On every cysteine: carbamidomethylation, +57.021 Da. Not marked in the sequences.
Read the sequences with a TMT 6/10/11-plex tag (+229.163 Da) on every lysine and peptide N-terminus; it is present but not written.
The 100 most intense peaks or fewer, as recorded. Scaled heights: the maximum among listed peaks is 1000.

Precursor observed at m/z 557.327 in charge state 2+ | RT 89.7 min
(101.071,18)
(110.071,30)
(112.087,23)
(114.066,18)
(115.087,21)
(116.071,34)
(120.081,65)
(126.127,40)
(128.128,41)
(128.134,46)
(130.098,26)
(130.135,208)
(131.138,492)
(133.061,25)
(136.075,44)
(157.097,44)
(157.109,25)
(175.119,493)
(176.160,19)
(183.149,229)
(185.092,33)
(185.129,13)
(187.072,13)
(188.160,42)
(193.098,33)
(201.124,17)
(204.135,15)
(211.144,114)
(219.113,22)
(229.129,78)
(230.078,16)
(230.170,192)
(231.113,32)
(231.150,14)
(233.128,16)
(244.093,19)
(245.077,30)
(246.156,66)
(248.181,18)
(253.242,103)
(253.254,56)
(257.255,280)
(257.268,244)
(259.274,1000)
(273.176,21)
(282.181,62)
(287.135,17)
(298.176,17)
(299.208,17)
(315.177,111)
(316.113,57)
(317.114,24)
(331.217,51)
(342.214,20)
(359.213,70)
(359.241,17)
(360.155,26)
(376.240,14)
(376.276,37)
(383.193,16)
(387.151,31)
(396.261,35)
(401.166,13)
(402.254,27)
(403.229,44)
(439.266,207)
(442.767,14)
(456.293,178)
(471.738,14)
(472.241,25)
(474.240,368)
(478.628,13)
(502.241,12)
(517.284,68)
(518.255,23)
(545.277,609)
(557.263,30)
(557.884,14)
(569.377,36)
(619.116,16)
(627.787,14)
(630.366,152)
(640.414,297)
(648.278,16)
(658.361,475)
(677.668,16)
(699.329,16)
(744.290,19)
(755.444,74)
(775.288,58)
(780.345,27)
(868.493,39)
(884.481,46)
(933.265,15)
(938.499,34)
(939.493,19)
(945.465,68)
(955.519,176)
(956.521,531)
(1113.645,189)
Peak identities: 175.12 -> y1 | 246.16 -> y2 | 359.24 -> y3 | 456.29 -> y4 | 569.38 -> y5 | 640.41 -> y6 | 755.44 -> y7 | 359.21 -> b1 | 474.24 -> b2 | 545.28 -> b3 | 658.36 -> b4 | 868.49 -> b6 | 157.11 -> y1-H2O | 229.13 -> y2-NH3 | 342.21 -> y3-NH3 | 439.27 -> y4-NH3 | 331.22 -> a1 | 517.28 -> a3 | 630.37 -> a4 | 1113.65 -> precursor | 282.18 -> internal AIP | 112.09 -> immonium R-NH3 | 230.17 -> cleaved tag | 126.13 -> reporter ion | 128.13 -> reporter ion | 128.13 -> reporter ion | 130.14 -> reporter ion | 131.14 -> reporter ion
Best hit: EDAIPIAR, 99%
Modified residues: only the fixed ones; Formula: C46[13C]4H85N12[15N]O15; Matched intensity: 51%; Bonds covered: 7 of 7; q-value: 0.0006; Species: Mytilus galloprovincialis; Neutral mass: 1112.639 Da; Order taken from the database: none

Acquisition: The analysed material came from Mytilus galloprovincialis. Protease: trypsin. The measurements were made on LTQ Orbitrap Elite.